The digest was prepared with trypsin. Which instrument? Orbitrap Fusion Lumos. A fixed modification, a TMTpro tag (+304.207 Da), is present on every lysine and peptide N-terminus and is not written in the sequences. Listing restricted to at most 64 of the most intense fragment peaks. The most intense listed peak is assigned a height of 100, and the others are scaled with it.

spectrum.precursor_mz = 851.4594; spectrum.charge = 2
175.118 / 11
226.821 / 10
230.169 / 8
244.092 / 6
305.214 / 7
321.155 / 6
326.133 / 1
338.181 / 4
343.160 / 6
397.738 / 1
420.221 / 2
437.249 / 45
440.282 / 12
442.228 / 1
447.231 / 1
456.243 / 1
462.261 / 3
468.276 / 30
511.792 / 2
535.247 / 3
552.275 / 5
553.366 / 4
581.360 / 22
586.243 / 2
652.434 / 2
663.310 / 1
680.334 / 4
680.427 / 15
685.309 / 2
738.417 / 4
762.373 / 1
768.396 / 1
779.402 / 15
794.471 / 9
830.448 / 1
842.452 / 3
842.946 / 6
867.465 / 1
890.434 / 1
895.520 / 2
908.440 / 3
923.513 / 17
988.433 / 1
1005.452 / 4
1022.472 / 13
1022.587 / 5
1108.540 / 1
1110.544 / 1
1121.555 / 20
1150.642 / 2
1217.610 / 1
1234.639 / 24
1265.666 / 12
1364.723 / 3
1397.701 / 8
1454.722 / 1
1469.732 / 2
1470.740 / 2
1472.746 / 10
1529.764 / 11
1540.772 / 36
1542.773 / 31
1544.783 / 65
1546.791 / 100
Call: YIVNEVQDVYR
Confidence: near certain, 99%
PTMs: only the fixed ones | Molecular formula: C71[13C]7H121N17[15N]2O23 | Calculated mass: 1700.9058 Da | Mass error: -0.9 ppm | Share of listed intensity explained: 49% | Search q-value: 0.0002 | Neutral mass: 1700.904 Da | Residues whose order the peaks leave open: none
Peak identities: 437.25 [y3] | 468.28 [b1] | 1234.64 [y10] | 581.36 [b2] | 1121.56 [y9] | 923.51 [b5] | 680.43 [b3] | 779.40 [y6] | 1265.67 [b8] | 440.28 [a1] | 175.12 [y1] | 794.47 [b4] | 305.21 [cleaved tag] | 343.16 [internal VNE] | 842.95 [parent-NH3++] | 321.16 [y2-NH3] | 244.09 [internal NE] | 1022.59 [b6] | 552.28 [y4] | 338.18 [y2] | 680.33 [y5] | 553.37 [a2] | 1005.45 [y8-NH3] | 908.44 [y7] | 1364.72 [b9] | 535.25 [y4-NH3] | 842.45 [parent-H2O++] | 1150.64 [b7] | 420.22 [y3-NH3] | 895.52 [a5] | 652.43 [a3] | 1217.61 [y10-NH3] | 442.23 [internal VNEV] | 456.24 [internal IVNE] | 663.31 [y5-NH3] | 762.37 [y6-NH3] | 890.43 [y7-H2O]